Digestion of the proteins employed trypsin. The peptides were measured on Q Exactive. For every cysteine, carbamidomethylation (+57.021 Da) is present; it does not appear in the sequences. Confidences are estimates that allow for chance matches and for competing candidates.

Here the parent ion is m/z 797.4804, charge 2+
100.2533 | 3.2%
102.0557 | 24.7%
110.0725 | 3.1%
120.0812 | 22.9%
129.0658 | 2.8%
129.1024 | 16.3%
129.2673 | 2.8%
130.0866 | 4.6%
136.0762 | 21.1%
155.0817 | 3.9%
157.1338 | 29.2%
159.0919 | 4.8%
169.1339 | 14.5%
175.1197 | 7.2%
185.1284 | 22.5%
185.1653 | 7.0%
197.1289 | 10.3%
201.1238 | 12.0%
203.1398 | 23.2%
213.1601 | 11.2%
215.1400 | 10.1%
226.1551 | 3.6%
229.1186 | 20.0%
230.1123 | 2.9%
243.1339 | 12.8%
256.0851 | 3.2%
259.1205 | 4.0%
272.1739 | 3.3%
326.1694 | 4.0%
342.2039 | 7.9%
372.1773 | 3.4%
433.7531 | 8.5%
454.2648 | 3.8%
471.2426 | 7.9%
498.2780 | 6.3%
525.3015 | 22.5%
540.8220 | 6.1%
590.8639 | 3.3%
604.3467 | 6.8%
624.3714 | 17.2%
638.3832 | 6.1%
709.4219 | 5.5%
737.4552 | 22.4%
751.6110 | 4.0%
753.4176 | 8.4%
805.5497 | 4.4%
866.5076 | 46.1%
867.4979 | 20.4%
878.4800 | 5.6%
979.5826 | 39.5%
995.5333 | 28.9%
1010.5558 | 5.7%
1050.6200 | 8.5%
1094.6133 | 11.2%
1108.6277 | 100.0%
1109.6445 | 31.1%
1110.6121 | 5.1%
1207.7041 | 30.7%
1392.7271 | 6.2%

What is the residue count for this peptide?
The peptide has 15 residues.

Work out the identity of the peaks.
{"203.1398": "y_2", "454.2648": "b_4", "525.3015": "b_5", "638.3832": "b_6", "737.4552": "b_7", "866.5076": "b_8", "433.7531": "b_8^2+", "979.5826": "b_9", "1108.6277": "b_10", "1207.7041": "b_11", "604.3467": "b_11^2+", "185.1284": "y_2-H2O", "342.2039": "internal LVE", "372.1773": "internal EIE", "471.2426": "internal VEIE", "624.3714": "internal PKDALV", "102.0557": "immonium E"}

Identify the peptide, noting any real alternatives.
IPKDALVEIEVIALA, 0.95

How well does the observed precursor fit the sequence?
Since the calculated m/z is 797.4767, the error works out to +4.6 ppm.

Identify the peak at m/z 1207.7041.
Ion b_11 is the peak at m/z 1207.7041: the first 11 residues (IPKDALVEIEV), charge 1+.

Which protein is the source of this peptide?
Ketoacid-binding protein (yjgF, A0A0B7GPA7, Treponema phagedenis), residues 112 to 126; it is shared, with other genes numbering 1.

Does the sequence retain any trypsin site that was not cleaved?
No cut occurred after K3, so the count is 1.